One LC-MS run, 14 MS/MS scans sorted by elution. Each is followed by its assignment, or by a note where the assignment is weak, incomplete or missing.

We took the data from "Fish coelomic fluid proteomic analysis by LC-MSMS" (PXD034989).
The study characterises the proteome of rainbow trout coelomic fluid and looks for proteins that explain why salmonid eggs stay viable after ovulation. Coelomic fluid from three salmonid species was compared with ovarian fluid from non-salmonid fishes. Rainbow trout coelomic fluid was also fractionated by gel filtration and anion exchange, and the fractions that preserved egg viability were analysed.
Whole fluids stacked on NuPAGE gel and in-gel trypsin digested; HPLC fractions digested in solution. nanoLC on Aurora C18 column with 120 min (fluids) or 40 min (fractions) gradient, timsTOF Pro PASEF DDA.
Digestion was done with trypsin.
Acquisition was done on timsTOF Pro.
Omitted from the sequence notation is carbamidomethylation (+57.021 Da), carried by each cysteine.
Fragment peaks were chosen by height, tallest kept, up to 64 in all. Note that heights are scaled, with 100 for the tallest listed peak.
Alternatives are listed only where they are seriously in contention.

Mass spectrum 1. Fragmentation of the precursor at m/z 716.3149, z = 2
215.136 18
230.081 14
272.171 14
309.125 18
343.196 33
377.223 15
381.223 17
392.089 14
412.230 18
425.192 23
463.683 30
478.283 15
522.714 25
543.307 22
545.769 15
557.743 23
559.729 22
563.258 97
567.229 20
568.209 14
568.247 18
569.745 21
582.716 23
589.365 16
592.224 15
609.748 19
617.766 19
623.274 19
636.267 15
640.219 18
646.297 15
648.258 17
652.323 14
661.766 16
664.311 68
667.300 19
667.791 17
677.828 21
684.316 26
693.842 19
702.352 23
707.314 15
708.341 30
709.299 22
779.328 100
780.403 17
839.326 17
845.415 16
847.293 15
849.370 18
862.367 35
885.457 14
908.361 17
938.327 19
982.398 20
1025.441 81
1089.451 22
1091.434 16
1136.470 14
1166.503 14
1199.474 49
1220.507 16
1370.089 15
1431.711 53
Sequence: LTQYM(ox)DTSGM(ox)PR
Confidence: firm
Fragment assignments:
779.33: y7+
563.26: y5+
664.31: y6+
1199.47: y10-H2O+
862.37: y8-CH4SO+
343.20: b3+
463.68: y8++
684.32: precursor-CH4SO++
1089.45: y9+
215.14: b2+
412.23: y4-CH4SO+
908.36: y8-H2O+
707.31: precursor-H2O++
636.27: b5-NH3+
646.30: y6-H2O+
272.17: y2+

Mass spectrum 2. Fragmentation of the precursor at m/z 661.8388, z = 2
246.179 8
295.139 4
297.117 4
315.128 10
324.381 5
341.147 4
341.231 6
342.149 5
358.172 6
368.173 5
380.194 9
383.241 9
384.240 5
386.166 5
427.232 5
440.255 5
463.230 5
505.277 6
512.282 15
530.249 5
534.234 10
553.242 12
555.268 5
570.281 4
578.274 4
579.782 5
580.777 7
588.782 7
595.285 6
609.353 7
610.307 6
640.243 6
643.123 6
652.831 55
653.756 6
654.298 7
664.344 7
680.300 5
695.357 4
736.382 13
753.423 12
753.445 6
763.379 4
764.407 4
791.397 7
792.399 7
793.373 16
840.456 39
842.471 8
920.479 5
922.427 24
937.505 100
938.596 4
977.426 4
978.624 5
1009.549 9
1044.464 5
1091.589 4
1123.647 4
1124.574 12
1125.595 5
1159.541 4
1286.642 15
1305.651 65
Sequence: QADAPSQLEHVK
Confidence: firm
Fragment assignments:
937.51: y8+
652.83: precursor-H2O++
840.46: y7+
922.43: b9-H2O+
793.37: b8-H2O+
512.28: y4+
753.42: y6+
315.13: b3+
383.24: y3+
380.19: internal LEH
246.18: y2+
588.78: b11++
358.17: a4+
386.17: b4+
530.25: b10-H2O++
680.30: b7-H2O+
579.78: b11-H2O++
920.48: y8-NH3+
297.12: b3-H2O+
1159.54: b11-NH3+

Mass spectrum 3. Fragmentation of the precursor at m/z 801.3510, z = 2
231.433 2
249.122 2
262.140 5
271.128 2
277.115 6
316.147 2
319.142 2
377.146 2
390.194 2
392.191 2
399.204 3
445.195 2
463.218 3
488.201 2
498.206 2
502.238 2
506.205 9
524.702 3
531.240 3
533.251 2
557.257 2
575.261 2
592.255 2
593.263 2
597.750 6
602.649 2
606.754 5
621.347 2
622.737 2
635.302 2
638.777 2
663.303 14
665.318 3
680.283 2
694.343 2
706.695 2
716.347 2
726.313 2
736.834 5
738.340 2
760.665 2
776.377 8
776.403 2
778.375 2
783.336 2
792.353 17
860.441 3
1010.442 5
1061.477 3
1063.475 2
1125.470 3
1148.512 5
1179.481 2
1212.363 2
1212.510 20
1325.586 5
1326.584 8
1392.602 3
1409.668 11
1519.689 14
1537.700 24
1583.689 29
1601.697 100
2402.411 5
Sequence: EFLSDSM(ox)AAKDEDK
Confidence: firm
Fragment assignments:
1601.70: precursor+
1212.51: y11+
792.35: precursor-H2O++
663.30: y12++
506.21: y4+
776.38: y7+
277.12: b2+
597.75: b11-NH3++
262.14: y2+
606.75: y11++
1010.44: y9+
1325.59: y12+
736.83: y13++
463.22: internal FLSD
1061.48: y10-CH4SO+
1125.47: y10+
488.20: y4-H2O+
316.15: internal LSD
377.15: internal SM(ox)AA
592.26: b5+
249.12: a2+

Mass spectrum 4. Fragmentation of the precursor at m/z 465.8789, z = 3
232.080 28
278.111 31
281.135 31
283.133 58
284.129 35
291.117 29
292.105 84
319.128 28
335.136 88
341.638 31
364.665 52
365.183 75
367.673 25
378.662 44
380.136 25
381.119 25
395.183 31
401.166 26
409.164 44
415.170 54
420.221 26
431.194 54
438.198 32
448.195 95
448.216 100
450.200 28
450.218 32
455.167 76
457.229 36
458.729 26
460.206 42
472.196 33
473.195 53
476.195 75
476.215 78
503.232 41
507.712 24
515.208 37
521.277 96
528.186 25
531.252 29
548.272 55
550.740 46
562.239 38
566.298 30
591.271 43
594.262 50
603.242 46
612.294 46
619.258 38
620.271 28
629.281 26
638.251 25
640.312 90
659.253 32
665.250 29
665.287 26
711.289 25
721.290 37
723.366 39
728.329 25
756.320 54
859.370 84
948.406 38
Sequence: GNHYFHFQSMK
Confidence: good
Fragment assignments:
448.20: internal HYF
640.31: y5+
292.11: b3-NH3+
476.22: y4-NH3+
455.17: b4-NH3+
365.18: y3+
756.32: b6+
415.17: internal NHY
550.74: b9-H2O++
378.66: b6++
460.21: precursor-NH3+++
562.24: internal NHYF
619.26: b5+
472.20: b4+
281.14: a3+
291.12: b3-H2O+
728.33: a6+
507.71: b8-NH3++

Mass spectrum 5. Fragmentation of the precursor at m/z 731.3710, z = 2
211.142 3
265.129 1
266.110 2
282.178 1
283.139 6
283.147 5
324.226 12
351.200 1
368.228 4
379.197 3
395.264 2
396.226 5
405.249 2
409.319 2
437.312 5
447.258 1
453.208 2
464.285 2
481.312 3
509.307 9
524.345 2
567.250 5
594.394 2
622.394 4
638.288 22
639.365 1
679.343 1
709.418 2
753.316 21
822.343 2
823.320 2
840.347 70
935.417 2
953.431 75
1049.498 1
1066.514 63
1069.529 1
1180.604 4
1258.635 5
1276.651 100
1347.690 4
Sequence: NAPIILSDANYDR
Confidence: firm
Fragment assignments:
1276.65: y11+
953.43: y8+
840.35: y7+
1066.51: y9+
638.29: y5+
753.32: y6+
324.23: internal PII
509.31: b5+
283.14: b3+
437.31: internal PIIL
1258.64: y11-H2O+
396.23: b4+
567.25: y4+
1347.69: y12+
622.39: b6+
368.23: a4+
379.20: b4-NH3+
211.14: internal PI
481.31: a5+
822.34: y7-H2O+
935.42: y8-H2O+
594.39: a6+
709.42: b7+
395.26: internal APII
524.35: internal PIILS
266.11: b3-NH3+
453.21: y3+
823.32: y7-NH3+
265.13: b3-H2O+

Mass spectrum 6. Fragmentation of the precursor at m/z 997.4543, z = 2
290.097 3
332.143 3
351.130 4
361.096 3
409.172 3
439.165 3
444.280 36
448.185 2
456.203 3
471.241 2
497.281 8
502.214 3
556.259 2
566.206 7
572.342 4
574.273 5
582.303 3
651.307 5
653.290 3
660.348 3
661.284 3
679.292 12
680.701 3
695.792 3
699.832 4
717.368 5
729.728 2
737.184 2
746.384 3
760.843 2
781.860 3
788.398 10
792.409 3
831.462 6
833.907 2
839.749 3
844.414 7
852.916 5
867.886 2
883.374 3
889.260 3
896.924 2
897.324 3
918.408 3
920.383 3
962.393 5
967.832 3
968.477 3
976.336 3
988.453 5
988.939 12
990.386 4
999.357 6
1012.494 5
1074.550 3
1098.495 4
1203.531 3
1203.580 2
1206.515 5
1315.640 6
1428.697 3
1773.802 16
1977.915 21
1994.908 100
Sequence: GYPEELVCEAEGYPQPR
Confidence: good
Fragment assignments:
1773.80: y15+
988.94: precursor-NH3++
497.28: y4+
1206.52: y10+
717.37: y6+
988.45: precursor-H2O++
653.29: y11++
660.35: y5+

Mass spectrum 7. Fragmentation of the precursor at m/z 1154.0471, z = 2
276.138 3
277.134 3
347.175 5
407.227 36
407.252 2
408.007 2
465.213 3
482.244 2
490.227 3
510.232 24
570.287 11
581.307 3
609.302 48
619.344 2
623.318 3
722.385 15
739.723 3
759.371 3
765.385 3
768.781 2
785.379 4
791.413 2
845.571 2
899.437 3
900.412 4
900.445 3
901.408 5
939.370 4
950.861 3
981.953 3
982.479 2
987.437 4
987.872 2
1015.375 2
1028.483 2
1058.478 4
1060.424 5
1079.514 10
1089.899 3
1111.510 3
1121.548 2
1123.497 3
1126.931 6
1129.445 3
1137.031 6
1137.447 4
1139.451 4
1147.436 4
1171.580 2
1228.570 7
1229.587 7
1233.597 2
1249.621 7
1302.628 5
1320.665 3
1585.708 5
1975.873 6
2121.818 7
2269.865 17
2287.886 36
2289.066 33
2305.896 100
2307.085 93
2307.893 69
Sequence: AFQYVIDNQGIASDQSYPYK
Confidence: firm
Fragment assignments:
2307.09: precursor+
609.30: b5+
407.23: y3+
510.23: b4+
722.39: b6+
570.29: y4+
1079.51: b9+
1249.62: b11+
1228.57: y11+
347.18: b3+
1302.63: b12-H2O+
1585.71: y14+
785.38: y6+
1058.48: y9+
987.44: y8+
900.41: y7+
1320.67: b12+
581.31: a5+
899.44: y16++
1171.58: y10+

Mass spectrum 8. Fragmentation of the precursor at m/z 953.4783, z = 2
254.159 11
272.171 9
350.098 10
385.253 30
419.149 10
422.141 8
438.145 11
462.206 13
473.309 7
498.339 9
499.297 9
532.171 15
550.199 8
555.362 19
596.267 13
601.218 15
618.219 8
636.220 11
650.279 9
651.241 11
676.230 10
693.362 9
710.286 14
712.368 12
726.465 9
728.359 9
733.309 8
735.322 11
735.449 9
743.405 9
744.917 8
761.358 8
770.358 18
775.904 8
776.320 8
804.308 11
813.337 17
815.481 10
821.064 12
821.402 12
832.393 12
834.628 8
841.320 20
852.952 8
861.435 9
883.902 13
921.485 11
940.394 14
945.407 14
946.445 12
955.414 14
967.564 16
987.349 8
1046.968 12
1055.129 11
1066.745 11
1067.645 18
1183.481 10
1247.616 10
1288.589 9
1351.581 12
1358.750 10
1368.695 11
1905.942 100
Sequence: DSM(ox)AQSGFVNQGIGILPR
Confidence: good
Fragment assignments:
1905.94: precursor+
385.25: y3+
555.36: y5+
967.56: y9+
532.17: b5-NH3+
1351.58: b13+
254.16: y2-H2O+
636.22: b6+
350.10: b3+
676.23: b7-NH3+
498.34: y4+
272.17: y2+
743.41: y14++
776.32: b8-CH4SO+
618.22: b6-H2O+

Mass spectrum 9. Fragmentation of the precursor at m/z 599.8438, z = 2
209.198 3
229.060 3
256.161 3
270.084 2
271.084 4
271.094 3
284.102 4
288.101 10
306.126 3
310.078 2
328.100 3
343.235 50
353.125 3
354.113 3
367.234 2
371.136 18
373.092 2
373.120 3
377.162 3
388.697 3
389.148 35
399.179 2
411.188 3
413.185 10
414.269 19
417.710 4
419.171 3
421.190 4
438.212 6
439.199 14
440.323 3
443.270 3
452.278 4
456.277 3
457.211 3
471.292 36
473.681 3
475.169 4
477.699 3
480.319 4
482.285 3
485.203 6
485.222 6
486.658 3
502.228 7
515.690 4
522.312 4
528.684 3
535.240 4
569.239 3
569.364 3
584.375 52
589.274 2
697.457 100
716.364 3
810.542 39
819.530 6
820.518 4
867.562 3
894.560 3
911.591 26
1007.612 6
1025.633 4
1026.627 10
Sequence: M(ox)EKPLIGIPGK
Confidence: tentative
Fragment assignments:
697.46: y7+
584.38: y6+
471.29: y5+
414.27: y4+
502.23: b4+
485.20: b4-NH3+

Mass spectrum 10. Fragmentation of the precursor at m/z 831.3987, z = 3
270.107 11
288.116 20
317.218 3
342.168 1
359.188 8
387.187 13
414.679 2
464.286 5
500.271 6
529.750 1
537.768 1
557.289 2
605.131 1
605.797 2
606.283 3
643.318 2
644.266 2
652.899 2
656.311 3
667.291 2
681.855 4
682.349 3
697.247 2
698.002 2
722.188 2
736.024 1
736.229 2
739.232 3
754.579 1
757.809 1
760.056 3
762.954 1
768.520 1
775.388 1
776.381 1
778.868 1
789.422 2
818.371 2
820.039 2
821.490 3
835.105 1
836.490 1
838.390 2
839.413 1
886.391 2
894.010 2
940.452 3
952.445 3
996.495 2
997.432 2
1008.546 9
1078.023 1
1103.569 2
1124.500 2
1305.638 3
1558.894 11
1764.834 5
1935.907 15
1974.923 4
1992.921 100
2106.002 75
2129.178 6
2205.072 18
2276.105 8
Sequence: DTAVIGGNSEGEPCHFPFIFLGK
Confidence: firm
Fragment assignments:
1992.92: y18+
2106.00: y19+
288.12: b3+
2205.07: y20+
1935.91: y17+
387.19: b4+
270.11: b3-H2O+
2276.11: y21+
500.27: b5+
464.29: y4+
1764.83: y15+
681.86: y11++
1974.92: y18-H2O+
821.49: y7+
317.22: y3+
557.29: b6+
839.41: y14++

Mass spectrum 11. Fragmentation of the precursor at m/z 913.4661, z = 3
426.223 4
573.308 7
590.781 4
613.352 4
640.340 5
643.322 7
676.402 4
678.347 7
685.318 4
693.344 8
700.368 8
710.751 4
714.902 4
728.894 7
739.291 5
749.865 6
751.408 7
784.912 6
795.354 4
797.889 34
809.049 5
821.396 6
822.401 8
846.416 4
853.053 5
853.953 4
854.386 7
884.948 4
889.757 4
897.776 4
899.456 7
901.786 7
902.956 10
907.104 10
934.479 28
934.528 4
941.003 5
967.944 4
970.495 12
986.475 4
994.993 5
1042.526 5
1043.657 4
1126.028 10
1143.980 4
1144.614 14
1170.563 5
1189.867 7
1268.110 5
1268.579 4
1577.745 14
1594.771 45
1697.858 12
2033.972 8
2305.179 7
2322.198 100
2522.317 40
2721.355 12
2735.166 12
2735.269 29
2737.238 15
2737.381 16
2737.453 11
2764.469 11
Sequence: SWPEHLALPLPNVNEAAM(ox)LDYTLK
Confidence: good
Fragment assignments:
1594.77: y14+
797.89: y14++
934.48: b8+
1577.75: y14-NH3+
1144.61: b10+
970.50: y8+
1697.86: b15+
902.96: y16++
678.35: b12++
899.46: y7+
784.91: b14++
821.40: b7+
1170.56: y10+
884.95: b16++

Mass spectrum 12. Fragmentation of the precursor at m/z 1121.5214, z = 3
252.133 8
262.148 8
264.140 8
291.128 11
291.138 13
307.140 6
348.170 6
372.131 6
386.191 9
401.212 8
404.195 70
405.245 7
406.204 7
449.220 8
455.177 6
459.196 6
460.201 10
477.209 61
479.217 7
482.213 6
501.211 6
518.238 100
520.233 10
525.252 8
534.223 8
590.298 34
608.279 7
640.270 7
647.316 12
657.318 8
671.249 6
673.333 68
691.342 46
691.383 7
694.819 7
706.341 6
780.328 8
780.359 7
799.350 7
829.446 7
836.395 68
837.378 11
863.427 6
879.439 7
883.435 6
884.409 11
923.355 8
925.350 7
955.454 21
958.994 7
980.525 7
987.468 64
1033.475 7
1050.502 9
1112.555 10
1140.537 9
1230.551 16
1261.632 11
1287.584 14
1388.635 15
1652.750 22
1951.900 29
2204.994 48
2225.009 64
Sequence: EVFEDDAQTKTFWLTYTGQDPCLVNPCK
Confidence: good
Fragment assignments:
518.24: y4+
404.20: y3+
987.47: y8+
1951.90: y16+
1652.75: y14+
1230.55: y10+
1388.64: y12+
1287.58: y11+
694.82: y12++
799.35: b13++
307.14: y2+
372.13: internal NPC
501.21: y4-NH3+

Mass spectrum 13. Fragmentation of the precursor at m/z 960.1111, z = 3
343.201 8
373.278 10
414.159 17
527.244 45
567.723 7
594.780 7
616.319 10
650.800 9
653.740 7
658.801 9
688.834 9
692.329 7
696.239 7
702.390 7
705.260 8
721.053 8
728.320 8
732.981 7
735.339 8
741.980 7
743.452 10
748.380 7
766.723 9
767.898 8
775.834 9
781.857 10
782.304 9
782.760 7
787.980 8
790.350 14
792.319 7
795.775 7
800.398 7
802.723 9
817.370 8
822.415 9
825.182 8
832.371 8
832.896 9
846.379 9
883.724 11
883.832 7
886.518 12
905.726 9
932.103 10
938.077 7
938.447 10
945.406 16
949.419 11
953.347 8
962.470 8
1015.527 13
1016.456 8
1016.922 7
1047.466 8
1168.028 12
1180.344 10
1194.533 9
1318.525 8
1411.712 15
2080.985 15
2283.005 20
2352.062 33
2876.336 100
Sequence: (pyro)-QSTNIASNFEGLACNSGECPWQAILK
Confidence: tentative
Fragment assignments:
527.24: b5+
2352.06: y21+
414.16: b4+
1015.53: y8+
1168.03: y21-NH3++
781.86: y13++
373.28: y3+
817.37: y14++

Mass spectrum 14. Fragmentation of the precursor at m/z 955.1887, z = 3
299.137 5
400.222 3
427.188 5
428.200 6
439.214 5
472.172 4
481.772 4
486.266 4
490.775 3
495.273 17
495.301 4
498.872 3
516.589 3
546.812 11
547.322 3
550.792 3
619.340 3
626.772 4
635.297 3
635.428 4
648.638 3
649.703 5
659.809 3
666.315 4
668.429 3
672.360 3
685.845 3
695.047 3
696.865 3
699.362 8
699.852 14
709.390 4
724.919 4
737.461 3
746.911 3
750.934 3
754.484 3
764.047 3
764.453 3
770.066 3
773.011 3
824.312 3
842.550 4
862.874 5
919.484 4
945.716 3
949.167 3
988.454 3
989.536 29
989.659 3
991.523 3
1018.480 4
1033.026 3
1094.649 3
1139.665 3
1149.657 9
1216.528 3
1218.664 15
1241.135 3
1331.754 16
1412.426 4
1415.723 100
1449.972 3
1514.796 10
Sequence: (pyro)-QVVEVDKVVLGSLVPNSQPETFINIR
Confidence: tentative
Fragment assignments:
1415.72: y12+
989.54: y8+
495.27: y8++
1331.75: b13-H2O+
1218.66: b12-H2O+
699.85: y12-NH3++
546.81: b10++
1514.80: y13+
1149.66: b11+
699.36: y12-H2O++
439.21: b4+
724.92: b14++
481.77: b9-NH3++
486.27: y8-H2O++
635.30: b6-H2O+
550.79: y9-NH3++
764.45: b15-H2O++